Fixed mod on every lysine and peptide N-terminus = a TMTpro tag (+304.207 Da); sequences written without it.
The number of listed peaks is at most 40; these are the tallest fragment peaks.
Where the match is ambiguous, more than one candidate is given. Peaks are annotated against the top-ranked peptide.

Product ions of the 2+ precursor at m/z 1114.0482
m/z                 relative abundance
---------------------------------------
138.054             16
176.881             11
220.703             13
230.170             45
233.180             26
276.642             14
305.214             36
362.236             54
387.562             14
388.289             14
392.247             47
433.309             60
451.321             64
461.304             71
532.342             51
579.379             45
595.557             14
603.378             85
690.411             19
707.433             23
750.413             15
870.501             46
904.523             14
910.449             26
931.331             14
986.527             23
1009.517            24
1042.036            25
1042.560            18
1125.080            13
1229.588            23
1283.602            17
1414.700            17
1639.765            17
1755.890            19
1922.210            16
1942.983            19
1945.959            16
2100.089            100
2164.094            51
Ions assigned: {"451.321": "y1 +K", "579.379": "y2 +Q", "707.433": "y3 +Q", "870.501": "y4 +Y", "1229.588": "y7 +DED", "362.236": "b1 +G", "461.304": "b2 +V", "532.342": "b3 +A", "603.378": "b4 +A", "750.413": "b5 +M[+15.9949]", "690.411": "y3-NH3", "433.309": "a2", "305.214": "tag ion"}
Ranking: {"GVAAM[+15.9949]TM[+15.9949]DEDYQQK": "99%"}
Modifications: oxidation on M5 and oxidation on M7
Chemical formula: C81[13C]14H153N19[15N]4O33S2
Calculated mass: 2226.0794 Da
Mass error: +1.1 ppm
Intensity explained: 48%
Bonds covered: 10 of 13
Protein: Intermembrane lipid transfer protein VPS13A (Vps13a, Q5H8C4)
Protein's organism: Mus musculus
Measured neutral mass: 2226.082 Da
Order taken from the database: T6-M7, D8-D10

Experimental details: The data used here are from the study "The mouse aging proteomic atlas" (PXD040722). Sample source (organism): Mus musculus. Recorded for this sample: strain: C57BL/6J; genotype: wild type; mixed in run: ages 6, 15, 24 and 30 months. The digest was prepared with trypsin. The instrument used was Orbitrap Fusion Lumos.